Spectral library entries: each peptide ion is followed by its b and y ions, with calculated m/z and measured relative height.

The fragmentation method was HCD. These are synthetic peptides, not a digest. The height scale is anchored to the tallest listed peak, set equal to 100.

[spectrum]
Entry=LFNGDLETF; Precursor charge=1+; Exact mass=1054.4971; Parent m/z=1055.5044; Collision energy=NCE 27
MZ | Int. | label
:-: | :-: | :-:
261.160 | 30 | b2
267.134 | 15 | y2
375.203 | 15 | b3
432.224 | 9 | b4
547.251 | 100 | b5
660.335 | 40 | b6
789.378 | 53 | b7
795.352 | 13 | y7
890.425 | 44 | b8
942.420 | 10 | y8

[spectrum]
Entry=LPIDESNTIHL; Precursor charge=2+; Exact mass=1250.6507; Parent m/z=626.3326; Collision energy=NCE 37
MZ | Int. | label
:-: | :-: | :-:
211.144 | 36 | b2
269.161 | 100 | y2
324.228 | 2 | b3
382.245 | 8 | y3
439.255 | 4 | b4
483.293 | 4 | y4
560.785 | 2 | b10 2+
568.298 | 2 | b5
569.791 | 10 | y10 2+
597.336 | 3 | y5
655.330 | 1 | b6
684.367 | 9 | y6
813.410 | 9 | y7
870.420 | 4 | b8
928.437 | 40 | y8
1041.521 | 18 | y9
1138.574 | 4 | y10

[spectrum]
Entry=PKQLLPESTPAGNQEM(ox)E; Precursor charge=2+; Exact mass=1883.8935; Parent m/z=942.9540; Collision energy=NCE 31
MZ | Int. | label
:-: | :-: | :-:
148.060 | 4 | y1
226.155 | 21 | b2
295.096 | 38 | y2
354.214 | 20 | b3
424.138 | 8 | y3
467.298 | 31 | b4
552.197 | 4 | y4
580.382 | 100 | b5
666.240 | 2 | y5
667.359 | 2 | b13 2+
677.434 | 3 | b6
723.261 | 5 | y6
731.388 | 4 | b14 2+
794.299 | 3 | y7
795.910 | 5 | b15 2+
806.477 | 9 | b7
869.427 | 2 | b16 2+
891.351 | 52 | y8
992.399 | 7 | y9
994.557 | 27 | b9
1079.431 | 2 | y10
1162.647 | 6 | b11
1219.668 | 4 | b12
1305.526 | 29 | y12
1333.711 | 4 | b13
1418.610 | 1 | y13
1461.770 | 5 | b14
1590.812 | 4 | b15

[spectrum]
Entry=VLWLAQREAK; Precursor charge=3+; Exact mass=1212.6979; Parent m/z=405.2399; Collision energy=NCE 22
MZ | Int. | label
:-: | :-: | :-:
147.113 | 1 | y1
213.160 | 10 | b2
218.150 | 4 | y2
351.698 | 3 | y6 2+
408.240 | 10 | y7 2+
501.280 | 100 | y8 2+
557.822 | 29 | y9 2+
702.389 | 6 | y6
815.473 | 2 | y7